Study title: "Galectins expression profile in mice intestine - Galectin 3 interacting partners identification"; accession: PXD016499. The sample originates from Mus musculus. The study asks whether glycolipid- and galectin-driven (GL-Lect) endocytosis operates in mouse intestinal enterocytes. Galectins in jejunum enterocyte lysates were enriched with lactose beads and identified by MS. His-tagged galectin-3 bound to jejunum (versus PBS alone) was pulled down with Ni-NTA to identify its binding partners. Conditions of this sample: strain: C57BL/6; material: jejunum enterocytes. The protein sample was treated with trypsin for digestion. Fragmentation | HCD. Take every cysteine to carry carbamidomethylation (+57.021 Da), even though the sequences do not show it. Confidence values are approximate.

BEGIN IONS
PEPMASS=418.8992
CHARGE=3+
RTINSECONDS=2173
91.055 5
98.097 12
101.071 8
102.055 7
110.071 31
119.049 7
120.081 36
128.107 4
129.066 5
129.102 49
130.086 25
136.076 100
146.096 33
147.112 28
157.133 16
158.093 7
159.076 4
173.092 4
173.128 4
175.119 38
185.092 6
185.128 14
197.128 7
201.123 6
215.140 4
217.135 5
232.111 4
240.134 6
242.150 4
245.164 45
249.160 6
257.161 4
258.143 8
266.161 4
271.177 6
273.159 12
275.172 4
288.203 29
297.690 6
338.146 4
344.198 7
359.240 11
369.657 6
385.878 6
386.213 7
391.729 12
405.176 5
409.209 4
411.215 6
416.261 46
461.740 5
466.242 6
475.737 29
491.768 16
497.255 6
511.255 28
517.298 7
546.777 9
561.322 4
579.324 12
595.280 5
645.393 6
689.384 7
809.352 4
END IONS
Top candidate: [Delta:H(2)C(2)]-VFAEHKEIQK [good, 85%]
Modifications: an acetaldehyde adduct on the N-terminus; Monoisotopic mass: 1253.6768 Da; Error: -0.8 ppm; Share of listed intensity explained: 38%; Cleavages seen: 7 of 9; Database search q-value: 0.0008; Protein match: Anterior gradient protein 2 homolog (Agr2, O88312); Protein's organism: Mus musculus; Observed mass: 1253.676 Da
Fragment matches: 98.10 -> a1 | 101.07 -> Q immonium | 102.06 -> E immonium | 110.07 -> H immonium | 120.08 -> F immonium | 129.10 -> y1-H2O | 130.09 -> y1-NH3 | 147.11 -> y1 | 245.16 -> a2 | 257.16 -> y2-H2O | 258.14 -> y2-NH3 | 273.16 -> b2 | 275.17 -> y2 | 338.15 -> AEH internal | 344.20 -> b3 | 391.73 -> y6^2 | 466.24 -> AEHK internal | 491.77 -> y8^2 | 517.30 -> y4 | 645.39 -> y5